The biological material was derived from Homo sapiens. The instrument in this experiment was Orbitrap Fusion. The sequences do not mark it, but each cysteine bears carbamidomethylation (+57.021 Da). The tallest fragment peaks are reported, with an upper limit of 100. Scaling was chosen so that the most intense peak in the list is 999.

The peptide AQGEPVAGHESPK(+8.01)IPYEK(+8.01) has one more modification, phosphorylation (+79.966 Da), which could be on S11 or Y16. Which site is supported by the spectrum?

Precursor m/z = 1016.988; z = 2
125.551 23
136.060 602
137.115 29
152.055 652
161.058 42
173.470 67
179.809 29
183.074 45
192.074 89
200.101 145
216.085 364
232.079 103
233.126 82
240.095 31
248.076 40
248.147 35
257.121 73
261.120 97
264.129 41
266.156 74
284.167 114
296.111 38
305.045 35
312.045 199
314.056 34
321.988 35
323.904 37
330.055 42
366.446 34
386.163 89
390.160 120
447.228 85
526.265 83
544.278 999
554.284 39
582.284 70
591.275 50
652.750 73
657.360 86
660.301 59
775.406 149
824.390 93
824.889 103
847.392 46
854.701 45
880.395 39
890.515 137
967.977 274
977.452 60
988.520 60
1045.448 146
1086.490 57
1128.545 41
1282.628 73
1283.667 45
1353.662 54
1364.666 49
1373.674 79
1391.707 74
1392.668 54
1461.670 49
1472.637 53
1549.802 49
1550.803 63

Checked against y4 at 544.278, y5 at 657.360 and y7 at 890.515: S11 fits, no fit for Y16. The site of modification is S11; the peptide is AQGEPVAGHES(+79.97)PK(+8.01)IPYEK(+8.01).

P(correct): 99%
Assigned peaks: y2 = 284.167, y3 = 447.228, y4 = 544.278, y5 = 657.360, y7 = 890.515, y14++ = 824.390, b2 = 200.101, b3 = 257.121, b4 = 386.163, b6 = 582.284, b9 = 847.392, y1-H2O = 137.115, y2-H2O = 266.156, y4-H2O = 526.265, y14-H3PO4 = 1549.802, y14-H3PO4++ = 775.406, y15-NH3++ = 880.395, b2-NH3 = 183.074, b3-NH3 = 240.095, b11-H3PO4 = 1045.448, b14-H3PO4 = 1391.707, b14-NH3 = 1472.637, a6 = 554.284, parent-H3PO4++ = 967.977, int. PY-CO = 233.126, int. PY = 261.120, int. PYE = 390.160, int. PVAGHE = 591.275, y14++ 13C = 824.889, y14-H3PO4 13C = 1550.803